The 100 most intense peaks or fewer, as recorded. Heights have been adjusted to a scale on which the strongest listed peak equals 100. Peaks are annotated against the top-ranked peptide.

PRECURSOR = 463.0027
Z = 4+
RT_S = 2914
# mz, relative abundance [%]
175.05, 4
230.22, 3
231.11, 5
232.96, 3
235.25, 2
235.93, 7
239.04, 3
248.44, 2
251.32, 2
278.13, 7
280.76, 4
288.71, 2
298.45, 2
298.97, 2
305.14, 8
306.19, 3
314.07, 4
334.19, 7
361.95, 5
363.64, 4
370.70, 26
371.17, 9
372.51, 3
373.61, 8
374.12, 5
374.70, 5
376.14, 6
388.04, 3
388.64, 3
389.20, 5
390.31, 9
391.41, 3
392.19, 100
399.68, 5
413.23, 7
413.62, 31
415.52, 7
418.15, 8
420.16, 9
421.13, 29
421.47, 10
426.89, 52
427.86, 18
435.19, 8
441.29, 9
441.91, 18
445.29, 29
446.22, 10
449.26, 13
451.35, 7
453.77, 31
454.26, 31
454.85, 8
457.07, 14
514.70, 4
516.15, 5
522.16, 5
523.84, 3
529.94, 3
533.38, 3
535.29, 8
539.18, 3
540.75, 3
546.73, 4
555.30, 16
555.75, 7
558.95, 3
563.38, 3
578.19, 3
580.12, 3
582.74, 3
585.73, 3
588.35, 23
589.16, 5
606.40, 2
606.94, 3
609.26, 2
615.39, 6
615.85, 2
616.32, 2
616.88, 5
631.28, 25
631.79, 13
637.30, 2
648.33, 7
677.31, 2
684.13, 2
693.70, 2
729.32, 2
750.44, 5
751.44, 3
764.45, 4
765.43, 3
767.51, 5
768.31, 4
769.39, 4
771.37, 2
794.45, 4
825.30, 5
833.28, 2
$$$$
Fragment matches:
- 175.05: y1
- 370.70: y6++
- 631.28: y11++
- 421.47: y11+++
- 454.26: y12+++
- 392.19: b1
- 588.35: b3
- 555.30: b8++
- 445.29: b10+++
- 589.16: b3 isotope
Top candidate: (+304.21)-SPVPHTADSHDLIR, probability 0.95
Mods: a TMTpro tag on the N-terminus
Elemental formula: C74[13C]7H130N22[15N]2O25
Theoretical neutral mass: 1847.9815 Da
Share of listed intensity explained: 32%
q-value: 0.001
From protein: UvrABC system protein A (KY5_0719c, A0A291Q2M3)
Precursor neutral mass: 1847.982 Da
Residues whose order the peaks leave open: P4-D8, S9-H10, D11-I13

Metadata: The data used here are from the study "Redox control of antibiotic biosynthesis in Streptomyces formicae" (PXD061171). Species sampled: Streptomyces formicae. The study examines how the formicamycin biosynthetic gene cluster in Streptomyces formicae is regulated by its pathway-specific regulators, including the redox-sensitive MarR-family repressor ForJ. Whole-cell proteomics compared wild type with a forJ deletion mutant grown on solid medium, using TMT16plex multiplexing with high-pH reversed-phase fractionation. The sample: material: whole-cell biomass; medium: SFM agar; time: 5 days growth. Protease: trypsin. Fragment spectra were generated by CID and measured on Orbitrap Eclipse. The fragment scans are low resolution (about ±0.5 m/z).